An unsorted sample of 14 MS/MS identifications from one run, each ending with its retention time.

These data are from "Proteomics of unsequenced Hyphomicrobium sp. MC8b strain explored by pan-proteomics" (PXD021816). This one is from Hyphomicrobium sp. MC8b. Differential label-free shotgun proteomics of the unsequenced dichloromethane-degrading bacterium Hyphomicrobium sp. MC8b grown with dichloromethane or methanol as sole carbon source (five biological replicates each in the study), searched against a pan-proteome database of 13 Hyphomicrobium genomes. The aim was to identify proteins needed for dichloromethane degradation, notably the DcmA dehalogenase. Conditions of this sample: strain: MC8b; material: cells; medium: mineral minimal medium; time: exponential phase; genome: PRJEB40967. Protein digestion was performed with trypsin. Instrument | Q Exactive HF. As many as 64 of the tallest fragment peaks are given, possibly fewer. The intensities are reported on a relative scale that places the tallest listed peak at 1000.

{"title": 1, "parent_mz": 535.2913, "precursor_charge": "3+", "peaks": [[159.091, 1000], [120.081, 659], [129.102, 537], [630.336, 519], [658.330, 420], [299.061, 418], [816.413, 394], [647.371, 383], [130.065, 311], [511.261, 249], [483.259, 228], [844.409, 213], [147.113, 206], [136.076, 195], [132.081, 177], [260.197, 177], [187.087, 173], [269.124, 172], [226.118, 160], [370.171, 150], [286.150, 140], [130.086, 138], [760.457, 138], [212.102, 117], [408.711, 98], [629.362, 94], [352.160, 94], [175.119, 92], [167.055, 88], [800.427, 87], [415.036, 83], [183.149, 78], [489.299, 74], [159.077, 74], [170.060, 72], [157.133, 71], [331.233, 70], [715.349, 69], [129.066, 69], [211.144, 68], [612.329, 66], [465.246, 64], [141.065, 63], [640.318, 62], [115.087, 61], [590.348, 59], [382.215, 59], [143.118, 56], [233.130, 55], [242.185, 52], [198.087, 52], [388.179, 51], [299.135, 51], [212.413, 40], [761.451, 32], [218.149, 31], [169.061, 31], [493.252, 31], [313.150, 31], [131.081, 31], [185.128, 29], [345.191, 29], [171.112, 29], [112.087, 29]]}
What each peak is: 112.087 immonium R-NH3, 120.081 immonium F, 129.102 y1-H2O, 130.086 y1-NH3, 131.081 int(GT-CO), 141.065 int(GT-H2O), 143.118 int(IG-CO), 147.113 y1, 157.133 int(AL-CO), 159.077 int(GT), 159.091 immonium W, 171.112 int(IG), 185.128 int(AL), 226.118 int(PQ), 242.185 y2-H2O, 260.197 y2, 269.124 b2-NH3, 286.150 b2, 331.233 y3, 489.299 y5, 493.252 b4-H2O, 511.261 b4, 590.348 y6, 629.362 y7-H2O, 630.336 a5, 640.318 b5-H2O, 647.371 y7, 658.330 b5, 760.457 y8, 816.413 a6, 844.409 b6
Best hit: ERPQFWIGTGTALK (0.99)
Elution time: 57.9 minutes

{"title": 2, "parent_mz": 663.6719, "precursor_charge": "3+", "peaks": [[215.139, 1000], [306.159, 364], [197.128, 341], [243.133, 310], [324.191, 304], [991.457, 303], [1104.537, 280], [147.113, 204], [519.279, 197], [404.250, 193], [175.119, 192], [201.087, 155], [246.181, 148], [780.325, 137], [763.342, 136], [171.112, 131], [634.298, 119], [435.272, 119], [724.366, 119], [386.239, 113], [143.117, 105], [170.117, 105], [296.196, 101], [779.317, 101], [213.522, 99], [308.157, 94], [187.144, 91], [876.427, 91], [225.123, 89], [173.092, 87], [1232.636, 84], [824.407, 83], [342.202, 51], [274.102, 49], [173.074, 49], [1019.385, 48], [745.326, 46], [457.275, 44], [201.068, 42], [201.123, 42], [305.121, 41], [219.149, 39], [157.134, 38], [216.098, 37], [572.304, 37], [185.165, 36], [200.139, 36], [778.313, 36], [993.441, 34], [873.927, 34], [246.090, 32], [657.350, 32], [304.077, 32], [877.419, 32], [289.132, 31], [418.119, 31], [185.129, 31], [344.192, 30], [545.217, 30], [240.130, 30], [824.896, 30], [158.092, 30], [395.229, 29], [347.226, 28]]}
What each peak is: 143.117 int(VA-CO), 147.113 y1, 171.112 int(VA), 173.092 int(AE-CO), 200.139 int(AK), 201.087 int(AE), 201.123 int(TV), 215.139 a2, 216.098 int(SGA), 225.123 b2-H2O, 243.133 b2, 246.181 y2, 274.102 int(ESG), 324.191 b3-H2O, 342.202 b3, 344.192 int(SGAK), 347.226 y3, 386.239 y4-H2O, 395.229 b4-H2O, 404.250 y4, 519.279 y5, 634.298 y6, 724.366 y14 2+, 745.326 y7-H2O, 763.342 y7, 824.407 y16 2+, 876.427 y8, 991.457 y9, 1104.537 y10, 1232.636 y11
Best hit: EIVAESGAKIDIEDDGTVK (0.99)
Elution time: 49.0 minutes

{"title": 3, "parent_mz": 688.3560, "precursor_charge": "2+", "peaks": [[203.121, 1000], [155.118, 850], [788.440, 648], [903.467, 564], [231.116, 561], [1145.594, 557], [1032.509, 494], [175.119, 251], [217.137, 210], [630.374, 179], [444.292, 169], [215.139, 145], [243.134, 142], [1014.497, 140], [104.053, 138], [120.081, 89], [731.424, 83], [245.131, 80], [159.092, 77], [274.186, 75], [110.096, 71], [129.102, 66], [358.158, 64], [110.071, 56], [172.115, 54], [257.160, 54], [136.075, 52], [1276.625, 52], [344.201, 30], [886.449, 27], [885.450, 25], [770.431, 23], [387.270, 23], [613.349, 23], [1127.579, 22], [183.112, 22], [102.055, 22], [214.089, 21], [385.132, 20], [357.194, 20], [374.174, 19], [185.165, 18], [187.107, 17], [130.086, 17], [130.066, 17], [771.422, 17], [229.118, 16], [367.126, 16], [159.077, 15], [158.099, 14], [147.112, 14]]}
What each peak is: 102.055 immonium E, 104.053 immonium M, 159.077 int(GT), 159.092 immonium W, 175.119 y1, 203.121 a2, 215.139 int(LE-CO), 217.137 int(ML-CO), 231.116 b2, 243.134 int(LE), 245.131 int(ML), 257.160 y2-NH3, 274.186 y2, 344.201 b3, 357.194 int(WGL), 358.158 int(LED), 374.174 int(MLE), 387.270 y3, 444.292 y4, 613.349 y5-NH3, 630.374 y5, 731.424 y6, 770.431 y7-H2O, 788.440 y7, 885.450 y8-H2O, 886.449 y8-H2O M+1, 903.467 y8, 1014.497 y9-H2O, 1032.509 y9, 1127.579 y10-H2O, 1145.594 y10, 1276.625 y11
Best hit: VMLEDGTWGLVR (0.99)
Elution time: 74.9 minutes

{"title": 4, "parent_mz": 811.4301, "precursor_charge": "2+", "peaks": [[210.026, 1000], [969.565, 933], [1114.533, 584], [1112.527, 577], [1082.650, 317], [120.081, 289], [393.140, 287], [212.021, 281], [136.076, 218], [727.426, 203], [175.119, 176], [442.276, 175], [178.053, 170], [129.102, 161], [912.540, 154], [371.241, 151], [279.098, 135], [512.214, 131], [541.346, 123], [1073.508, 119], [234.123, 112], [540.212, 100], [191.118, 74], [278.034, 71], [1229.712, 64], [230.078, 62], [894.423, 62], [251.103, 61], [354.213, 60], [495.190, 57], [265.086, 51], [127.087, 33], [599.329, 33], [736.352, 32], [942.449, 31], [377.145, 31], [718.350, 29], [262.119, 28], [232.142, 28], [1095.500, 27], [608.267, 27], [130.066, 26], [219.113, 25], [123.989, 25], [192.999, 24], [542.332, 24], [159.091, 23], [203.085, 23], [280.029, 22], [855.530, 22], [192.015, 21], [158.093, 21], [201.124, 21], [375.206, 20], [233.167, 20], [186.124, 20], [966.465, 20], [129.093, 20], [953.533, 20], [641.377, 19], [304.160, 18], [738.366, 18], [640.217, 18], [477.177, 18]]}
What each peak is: 120.081 immonium F, 136.076 immonium Y, 158.093 y1-NH3, 159.091 immonium W, 175.119 y1, 186.124 int(GK), 230.078 int(DN), 234.123 int(NF-CO), 251.103 a2, 262.119 int(NF), 279.098 b2, 354.213 y3-NH3, 371.241 y3, 375.206 int(NFI), 377.145 int(DNF), 393.140 b3, 442.276 y4, 512.214 a4, 540.212 b4, 541.346 y5, 727.426 y6, 855.530 y7, 912.540 y8, 969.565 y9, 1082.650 y10, 1229.712 y11
Best hit: YDNFIGGKWVAPVR (0.99)
Elution time: 59.6 minutes

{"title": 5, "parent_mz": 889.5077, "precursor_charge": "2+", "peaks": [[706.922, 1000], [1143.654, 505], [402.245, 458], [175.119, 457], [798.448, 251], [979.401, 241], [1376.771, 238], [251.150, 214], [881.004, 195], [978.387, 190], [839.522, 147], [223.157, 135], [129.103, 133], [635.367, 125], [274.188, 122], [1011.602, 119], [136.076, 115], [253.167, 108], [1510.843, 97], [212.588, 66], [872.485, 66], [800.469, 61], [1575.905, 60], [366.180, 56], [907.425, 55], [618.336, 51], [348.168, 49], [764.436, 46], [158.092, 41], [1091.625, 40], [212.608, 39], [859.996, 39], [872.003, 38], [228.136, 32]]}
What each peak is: 158.092 y1-NH3, 175.119 y1, 223.157 a2, 228.136 int(QV), 251.150 b2, 274.188 y2, 348.168 b3-H2O, 366.180 b3, 402.245 y3, 618.336 b5-NH3, 635.367 b5, 706.922 y12 2+, 764.436 y13 2+, 800.469 y7, 881.004 precursor-NH3 2+, 1091.625 b9, 1143.654 y10, 1376.771 b12, 1510.843 y13-NH3
Best hit: HLDLRPFVLIGDQVR (0.99)
Elution time: 73.5 minutes

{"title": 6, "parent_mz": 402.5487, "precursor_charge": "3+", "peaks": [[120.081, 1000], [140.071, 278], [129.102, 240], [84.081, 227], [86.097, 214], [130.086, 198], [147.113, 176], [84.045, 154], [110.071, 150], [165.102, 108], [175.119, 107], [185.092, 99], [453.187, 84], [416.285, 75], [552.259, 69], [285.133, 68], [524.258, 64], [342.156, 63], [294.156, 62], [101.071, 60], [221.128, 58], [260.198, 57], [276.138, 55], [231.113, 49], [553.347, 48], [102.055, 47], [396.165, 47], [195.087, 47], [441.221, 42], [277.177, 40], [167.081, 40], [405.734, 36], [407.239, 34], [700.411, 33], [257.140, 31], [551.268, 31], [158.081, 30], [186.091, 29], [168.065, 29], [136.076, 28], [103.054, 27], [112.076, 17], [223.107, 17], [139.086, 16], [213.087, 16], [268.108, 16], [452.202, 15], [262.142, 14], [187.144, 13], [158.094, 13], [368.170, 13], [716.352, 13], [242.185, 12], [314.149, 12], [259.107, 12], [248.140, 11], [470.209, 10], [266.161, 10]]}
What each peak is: 84.045 immonium E-H2O, 84.081 immonium K-NH3, 86.097 immonium L/I, 101.071 immonium Q, 102.055 a1, 110.071 immonium H, 120.081 immonium F, 129.102 y1-H2O, 130.086 y1-NH3, 147.113 y1, 195.087 int(HG), 213.087 b2-H2O, 242.185 y2-H2O, 257.140 int(FH-CO), 260.198 y2, 277.177 y5 2+, 285.133 int(FH), 294.156 int(HGV), 342.156 int(FHG), 407.239 int(HGVI), 416.285 y4, 441.221 int(FHGV), 553.347 y5, 700.411 y6
Best hit: ETFQFHGVIK (0.99)
Elution time: 44.0 minutes

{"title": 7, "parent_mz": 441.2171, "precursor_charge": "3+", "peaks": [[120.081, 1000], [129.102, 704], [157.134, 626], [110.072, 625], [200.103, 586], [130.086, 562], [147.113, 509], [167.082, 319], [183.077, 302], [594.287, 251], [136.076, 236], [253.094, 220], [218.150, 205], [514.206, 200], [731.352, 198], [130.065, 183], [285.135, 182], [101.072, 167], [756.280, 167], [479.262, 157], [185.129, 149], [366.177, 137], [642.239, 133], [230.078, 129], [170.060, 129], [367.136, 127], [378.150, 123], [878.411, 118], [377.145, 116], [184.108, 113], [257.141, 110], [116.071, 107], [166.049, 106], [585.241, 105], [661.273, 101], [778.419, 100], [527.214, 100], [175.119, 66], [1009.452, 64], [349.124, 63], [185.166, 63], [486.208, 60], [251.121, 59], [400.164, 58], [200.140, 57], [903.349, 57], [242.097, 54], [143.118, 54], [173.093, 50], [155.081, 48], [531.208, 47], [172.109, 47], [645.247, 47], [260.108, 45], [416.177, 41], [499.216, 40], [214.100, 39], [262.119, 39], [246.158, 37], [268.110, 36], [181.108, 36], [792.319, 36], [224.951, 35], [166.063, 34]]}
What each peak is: 101.072 immonium Q, 110.072 immonium H, 120.081 immonium F, 129.102 y1-H2O, 130.086 y1-NH3, 147.113 y1, 157.134 a2, 172.109 int(AQ-CO), 185.129 b2, 200.103 int(AQ), 200.140 y2-H2O, 218.150 y2, 230.078 int(DN), 253.094 int(HD), 257.141 int(FH-CO), 260.108 int(QM), 262.119 int(NF), 285.135 int(FH), 366.177 y6 2+, 367.136 int(HDN), 377.145 int(DNF), 400.164 int(FHD), 416.177 int(MFH), 479.262 y4, 514.206 int(FHDN), 594.287 y5, 731.352 y6, 878.411 y7, 1009.452 y8
Best hit: LAQMFHDNFAK (0.99)
Elution time: 41.2 minutes

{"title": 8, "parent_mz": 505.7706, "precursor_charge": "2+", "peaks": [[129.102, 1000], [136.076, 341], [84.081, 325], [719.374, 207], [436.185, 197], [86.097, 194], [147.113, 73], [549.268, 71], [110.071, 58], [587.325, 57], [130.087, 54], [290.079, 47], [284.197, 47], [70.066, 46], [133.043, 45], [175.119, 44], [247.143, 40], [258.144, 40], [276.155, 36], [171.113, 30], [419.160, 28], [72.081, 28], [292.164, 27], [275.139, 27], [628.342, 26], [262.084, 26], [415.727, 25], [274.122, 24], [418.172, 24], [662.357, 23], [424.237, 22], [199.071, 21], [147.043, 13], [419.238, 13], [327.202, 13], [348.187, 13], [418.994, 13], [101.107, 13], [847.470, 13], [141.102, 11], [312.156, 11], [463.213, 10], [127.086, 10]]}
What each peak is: 84.081 immonium K-NH3, 86.097 immonium L/I, 101.107 immonium K, 129.102 y1-H2O, 130.087 y1-NH3, 133.043 immonium C(cam), 136.076 immonium Y, 147.113 y1, 171.113 int(GL), 258.144 y2-H2O, 262.084 int(C[Carbamidomethyl]E-CO), 274.122 int(IC[Carbamidomethyl]), 275.139 y4 2+, 276.155 y2, 284.197 int(GLI), 290.079 int(C[Carbamidomethyl]E), 292.164 b2, 415.727 y7-NH3 2+, 418.172 y3-H2O, 419.160 y3-NH3, 424.237 y7 2+, 436.185 y3, 549.268 y4, 662.357 y5, 719.374 y6, 847.470 y7
Best hit: YKGLIC[Carbamidomethyl]EK (0.99)
Elution time: 18.6 minutes

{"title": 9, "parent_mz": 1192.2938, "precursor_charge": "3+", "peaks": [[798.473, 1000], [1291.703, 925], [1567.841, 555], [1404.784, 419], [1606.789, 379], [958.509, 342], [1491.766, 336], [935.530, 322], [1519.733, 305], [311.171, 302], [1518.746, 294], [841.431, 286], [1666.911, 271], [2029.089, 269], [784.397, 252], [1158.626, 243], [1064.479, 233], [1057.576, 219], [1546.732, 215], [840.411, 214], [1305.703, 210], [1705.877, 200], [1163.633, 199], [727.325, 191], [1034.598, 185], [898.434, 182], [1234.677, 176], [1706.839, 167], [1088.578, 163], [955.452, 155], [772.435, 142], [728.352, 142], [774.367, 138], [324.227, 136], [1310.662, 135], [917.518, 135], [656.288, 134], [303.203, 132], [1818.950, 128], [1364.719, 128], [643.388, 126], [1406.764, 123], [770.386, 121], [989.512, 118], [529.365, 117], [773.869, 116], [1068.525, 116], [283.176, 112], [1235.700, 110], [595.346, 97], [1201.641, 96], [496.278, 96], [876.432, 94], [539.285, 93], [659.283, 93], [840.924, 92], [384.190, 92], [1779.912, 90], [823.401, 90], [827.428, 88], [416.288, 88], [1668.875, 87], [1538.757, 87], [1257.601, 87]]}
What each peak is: 303.203 y3, 311.171 int(PNV), 416.288 y4, 496.278 int(PGDIL), 529.365 y5, 539.285 b5, 595.346 int(PGDILV), 656.288 int(PNVSEE), 798.473 y8, 898.434 b17 2+, 917.518 y9-H2O, 935.530 y9, 955.452 b9, 1034.598 y10, 1068.525 b10, 1163.633 y11, 1234.677 y12, 1291.703 y13, 1310.662 b12, 1404.784 y14, 1538.757 b14, 1567.841 y15, 1666.911 y16, 1705.877 b33-H2O 2+
Best hit: DIPNVSEEALKNLDEAGIVYIGAEVHPGDILVGK (0.99)
Elution time: 85.4 minutes

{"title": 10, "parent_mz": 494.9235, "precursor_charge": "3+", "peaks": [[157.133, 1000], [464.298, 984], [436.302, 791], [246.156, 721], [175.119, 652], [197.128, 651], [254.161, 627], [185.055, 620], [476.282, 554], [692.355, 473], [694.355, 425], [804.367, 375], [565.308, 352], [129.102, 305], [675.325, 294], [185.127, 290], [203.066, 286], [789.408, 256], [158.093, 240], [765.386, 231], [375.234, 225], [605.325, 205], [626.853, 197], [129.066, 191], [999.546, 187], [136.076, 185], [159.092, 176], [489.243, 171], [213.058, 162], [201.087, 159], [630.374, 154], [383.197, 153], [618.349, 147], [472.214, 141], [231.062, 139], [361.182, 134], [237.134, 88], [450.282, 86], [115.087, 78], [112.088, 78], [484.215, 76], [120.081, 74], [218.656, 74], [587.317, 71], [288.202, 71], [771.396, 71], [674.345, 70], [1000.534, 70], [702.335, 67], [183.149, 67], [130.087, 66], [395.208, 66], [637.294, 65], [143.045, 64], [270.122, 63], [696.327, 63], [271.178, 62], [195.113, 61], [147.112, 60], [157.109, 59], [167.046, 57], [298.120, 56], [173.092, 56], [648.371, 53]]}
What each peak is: 112.088 immonium R-NH3, 157.109 y1-H2O, 158.093 y1-NH3, 175.119 y1, 203.066 a2, 231.062 b2, 271.178 y2-NH3, 288.202 y2, 375.234 y3, 395.208 y7 2+, 464.298 int(PRPL), 476.282 y4, 484.215 b4, 489.243 precursor-NH3 3+, 587.317 y5-H2O, 605.325 y5, 626.853 y11 2+, 674.345 y6-H2O, 675.325 y6-NH3, 692.355 y6, 694.355 b6, 771.396 y7-H2O, 789.408 y7, 999.546 y9
Best hit: DDPRPLPSETSLR (0.99)
Elution time: 36.4 minutes

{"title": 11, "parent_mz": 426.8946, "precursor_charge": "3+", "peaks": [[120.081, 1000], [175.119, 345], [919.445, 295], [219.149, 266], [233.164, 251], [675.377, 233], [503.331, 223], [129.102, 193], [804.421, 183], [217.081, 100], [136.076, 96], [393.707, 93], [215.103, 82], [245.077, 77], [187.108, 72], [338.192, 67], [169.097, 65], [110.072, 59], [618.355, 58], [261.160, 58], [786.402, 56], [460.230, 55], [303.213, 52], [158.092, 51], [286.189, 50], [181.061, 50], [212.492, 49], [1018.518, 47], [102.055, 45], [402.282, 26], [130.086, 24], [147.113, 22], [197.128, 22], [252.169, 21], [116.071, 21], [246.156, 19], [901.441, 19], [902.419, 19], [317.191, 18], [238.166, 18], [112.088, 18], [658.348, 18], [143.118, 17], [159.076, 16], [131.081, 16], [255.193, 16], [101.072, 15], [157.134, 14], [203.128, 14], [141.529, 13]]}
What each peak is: 102.055 immonium E, 112.088 immonium R-NH3, 120.081 immonium F, 158.092 y1-NH3, 175.119 y1, 187.108 int(VD-CO), 215.103 int(VD), 217.081 int(DT), 233.164 a2, 245.077 int(DE), 252.169 y4 2+, 261.160 b2, 286.189 y2-NH3, 303.213 y2, 338.192 y6 2+, 393.707 y7-H2O 2+, 402.282 y3, 460.230 y8 2+, 503.331 y4, 618.355 y5, 658.348 y6-NH3, 675.377 y6, 786.402 y7-H2O, 804.421 y7, 901.441 y8-H2O, 902.419 y8-NH3, 919.445 y8, 1018.518 y9
Best hit: IFVDEGDTVKR (0.99)
Elution time: 30.5 minutes

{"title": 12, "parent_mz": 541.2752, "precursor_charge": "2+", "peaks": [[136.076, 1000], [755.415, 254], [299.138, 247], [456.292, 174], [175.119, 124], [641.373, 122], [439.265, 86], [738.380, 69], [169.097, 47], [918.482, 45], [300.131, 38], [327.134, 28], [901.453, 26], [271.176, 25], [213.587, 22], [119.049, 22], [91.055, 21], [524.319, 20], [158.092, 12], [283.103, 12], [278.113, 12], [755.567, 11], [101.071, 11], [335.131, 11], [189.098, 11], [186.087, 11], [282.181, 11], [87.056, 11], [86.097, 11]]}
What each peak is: 86.097 immonium L/I, 87.056 immonium N, 101.071 immonium Q, 136.076 immonium Y, 158.092 y1-NH3, 169.097 int(PA), 175.119 y1, 186.087 int(GQ), 271.176 y2-NH3, 278.113 int(YN), 282.181 int(PAI), 299.138 a2, 300.131 int(NGQ), 327.134 b2, 439.265 y4-NH3, 456.292 y4, 641.373 y6, 755.415 y7, 901.453 y8-NH3, 918.482 y8
Best hit: YYNGQPAIR (0.99)
Elution time: 26.3 minutes

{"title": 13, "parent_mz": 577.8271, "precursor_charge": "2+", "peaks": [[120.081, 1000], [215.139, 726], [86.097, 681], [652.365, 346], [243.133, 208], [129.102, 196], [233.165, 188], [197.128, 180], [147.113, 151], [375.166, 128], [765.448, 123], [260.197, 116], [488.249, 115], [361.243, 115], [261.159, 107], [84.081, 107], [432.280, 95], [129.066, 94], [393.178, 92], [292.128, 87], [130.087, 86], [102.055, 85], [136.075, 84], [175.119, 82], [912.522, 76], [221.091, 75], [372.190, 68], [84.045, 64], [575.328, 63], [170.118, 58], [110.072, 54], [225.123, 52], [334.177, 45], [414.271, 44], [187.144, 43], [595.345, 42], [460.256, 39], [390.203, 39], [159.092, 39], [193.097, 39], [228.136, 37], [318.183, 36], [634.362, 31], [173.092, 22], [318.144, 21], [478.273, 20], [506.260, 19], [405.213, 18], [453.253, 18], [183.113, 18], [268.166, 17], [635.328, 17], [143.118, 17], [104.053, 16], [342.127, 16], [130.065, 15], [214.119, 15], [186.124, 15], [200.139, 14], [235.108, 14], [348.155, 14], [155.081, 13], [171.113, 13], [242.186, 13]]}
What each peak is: 84.045 immonium E-H2O, 84.081 immonium K-NH3, 86.097 immonium L/I, 102.055 a1, 120.081 immonium F, 129.102 y1-H2O, 130.087 y1-NH3, 136.075 immonium Y, 143.118 int(LG-CO), 147.113 y1, 155.081 int(AT-H2O), 171.113 int(LG), 173.092 int(AT), 193.097 int(GY-CO), 215.139 a2, 221.091 int(GY), 225.123 b2-H2O, 233.165 int(IF-CO), 235.108 int(YA), 242.186 y2-H2O, 243.133 b2, 260.197 y2, 261.159 int(IF), 292.128 int(GYA), 318.183 int(FLG), 334.177 int(LGY), 361.243 y3, 372.190 b3-H2O, 390.203 b3, 393.178 int(GYAT), 405.213 int(LGYA), 414.271 y4-H2O, 432.280 y4, 595.345 y5, 634.362 y6-H2O, 652.365 y6, 765.448 y7, 912.522 y8
Best hit: EIFLGYATIK (0.99)
Elution time: 70.5 minutes

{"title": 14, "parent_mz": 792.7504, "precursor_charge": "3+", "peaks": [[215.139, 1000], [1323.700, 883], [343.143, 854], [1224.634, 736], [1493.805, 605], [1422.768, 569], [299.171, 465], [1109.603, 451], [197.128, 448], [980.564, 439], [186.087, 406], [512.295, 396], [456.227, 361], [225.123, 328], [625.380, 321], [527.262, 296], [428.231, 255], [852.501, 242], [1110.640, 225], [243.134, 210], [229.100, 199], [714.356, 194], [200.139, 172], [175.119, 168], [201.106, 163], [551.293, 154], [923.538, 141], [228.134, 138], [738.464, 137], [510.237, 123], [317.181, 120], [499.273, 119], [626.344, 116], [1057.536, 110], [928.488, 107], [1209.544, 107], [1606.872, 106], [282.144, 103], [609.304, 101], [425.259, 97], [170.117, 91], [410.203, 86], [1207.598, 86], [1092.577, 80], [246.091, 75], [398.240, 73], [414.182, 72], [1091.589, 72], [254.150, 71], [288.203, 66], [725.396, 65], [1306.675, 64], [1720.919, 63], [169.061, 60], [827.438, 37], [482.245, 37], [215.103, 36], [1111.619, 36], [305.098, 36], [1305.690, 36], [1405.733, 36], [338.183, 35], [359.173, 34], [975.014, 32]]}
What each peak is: 175.119 y1, 186.087 int(GQ), 200.139 int(NI-CO), 201.106 int(PM-CO), 215.103 int(VD), 215.139 a2, 225.123 b2-H2O, 228.134 int(NI), 229.100 int(PM), 243.134 b2, 246.091 int(MN), 282.144 b3-H2O, 288.203 y2, 299.171 int(IGQ), 343.143 int(PMN), 359.173 int(MNI), 398.240 int(NIAV), 410.203 b4-H2O, 414.182 int(GQPM), 425.259 y3, 456.227 int(PMNI), 512.295 y4, 527.262 int(PMNIA), 625.380 y5, 738.464 y6, 852.501 y7, 923.538 y8, 975.014 y18 2+, 980.564 y9, 1091.589 y10-H2O, 1092.577 y10-NH3, 1109.603 y10, 1207.598 y11-NH3, 1224.634 y11, 1305.690 y12-H2O, 1306.675 y12-NH3, 1323.700 y12, 1405.733 y13-NH3, 1422.768 y13, 1493.805 y14, 1606.872 y15, 1720.919 y16
Best hit: EIGQPMNIAVVDEGANLISHIR (0.99)
Probably co-isolated: FKQVDDDFDVIETLYGVGYR, charge 3, m/z 793.72; its peaks: 338.183 y2, 551.293 y5, 714.356 y6, 827.438 y7, 928.488 y8, 1057.536 y9, 1209.544 b10
Elution time: 82.1 minutes